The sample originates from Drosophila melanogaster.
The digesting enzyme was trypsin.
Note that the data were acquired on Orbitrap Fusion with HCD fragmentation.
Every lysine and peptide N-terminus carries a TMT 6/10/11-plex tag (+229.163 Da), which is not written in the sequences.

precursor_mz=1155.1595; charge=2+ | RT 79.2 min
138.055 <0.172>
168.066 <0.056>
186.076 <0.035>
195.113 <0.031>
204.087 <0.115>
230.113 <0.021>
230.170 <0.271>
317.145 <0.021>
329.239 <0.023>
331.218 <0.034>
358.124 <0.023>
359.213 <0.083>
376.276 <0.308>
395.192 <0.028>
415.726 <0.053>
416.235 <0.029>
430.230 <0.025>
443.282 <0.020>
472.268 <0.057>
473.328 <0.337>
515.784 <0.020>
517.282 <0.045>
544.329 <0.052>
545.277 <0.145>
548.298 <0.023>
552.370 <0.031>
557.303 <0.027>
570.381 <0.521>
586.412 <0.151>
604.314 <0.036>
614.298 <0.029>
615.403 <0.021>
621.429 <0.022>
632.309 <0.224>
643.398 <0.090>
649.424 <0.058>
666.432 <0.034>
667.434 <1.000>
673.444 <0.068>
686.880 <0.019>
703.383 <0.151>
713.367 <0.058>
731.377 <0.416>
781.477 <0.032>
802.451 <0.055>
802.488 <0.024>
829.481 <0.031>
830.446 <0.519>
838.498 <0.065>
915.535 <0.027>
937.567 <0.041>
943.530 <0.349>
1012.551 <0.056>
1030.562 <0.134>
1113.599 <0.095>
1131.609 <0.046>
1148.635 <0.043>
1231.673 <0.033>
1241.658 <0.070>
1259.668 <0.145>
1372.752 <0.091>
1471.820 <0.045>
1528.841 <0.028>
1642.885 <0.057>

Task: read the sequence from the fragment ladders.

The 2+ precursor ion, m/z 1155.1595, has neutral mass 2308.304 Da.

y-ion ladder, read starting at the C-terminus, from H2O plus a proton (19.018):
y1 376.276: +357.258 = K(+229.16)
y2 473.328: +97.052 = P
y3 570.381: +97.053 = P
y4 667.434: +97.053 = P
y5 781.477: +114.043 = N
y6 838.498: +57.021 = G
y7 937.567: +99.069 = V
How far from the last y ion to MH+? 1371.74 = an unread stretch

Take a proton (1.007) as the start and read the b series from the N-terminus:
b1 359.213: +358.206 = E with the terminal +229.16
b2 416.235: +57.022 = G
b3 545.277: +129.042 = E
b4 632.309: +87.032 = S
b5 731.377: +99.068 = V
b6 830.446: +99.069 = V
b7 943.530: +113.084 = L/I
b8 1030.562: +87.032 = S
b9 1131.609: +101.047 = T
b10 1259.668: +128.059 = Q
b11 1372.752: +113.084 = L/I
b12 1471.820: +99.068 = V
b13 1528.841: +57.021 = G
b14 1642.885: +114.044 = N

The peptide comes out as EGESVVLSTQIVGNPPPK, calculated mass 2308.304 Da. Caveat: nothing in these steps tells L from I.

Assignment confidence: 0.99
Interpreted peaks:
| m/z | ion |
|---|---|
| 195.113 | internal PP |
| 230.113 | internal TQ |
| 230.170 | tag ion |
| 317.145 | internal STQ |
| 331.218 | a1 |
| 359.213 | b1 |
| 376.276 | y1 |
| 416.235 | b2 |
| 430.230 | internal LSTQ |
| 473.328 | y2 |
| 517.282 | a3 |
| 545.277 | b3 |
| 552.370 | y3-18 |
| 570.381 | y3 |
| 604.314 | a4 |
| 614.298 | b4-18 |
| 632.309 | b4 |
| 649.424 | y4-18 |
| 667.434 | y4 |
| 703.383 | a5 |
| 713.367 | b5-18 |
| 731.377 | b5 |
| 781.477 | y5 |
| 802.451 | a6 |
| 830.446 | b6 |
| 838.498 | y6 |
| 915.535 | a7 |
| 937.567 | y7 |
| 943.530 | b7 |
| 1012.551 | b8-18 |
| 1030.562 | b8 |
| 1113.599 | b9-18 |
| 1131.609 | b9 |
| 1231.673 | a10 |
| 1241.658 | b10-18 |
| 1259.668 | b10 |
| 1372.752 | b11 |
| 1471.820 | b12 |
| 1528.841 | b13 |
| 1642.885 | b14 |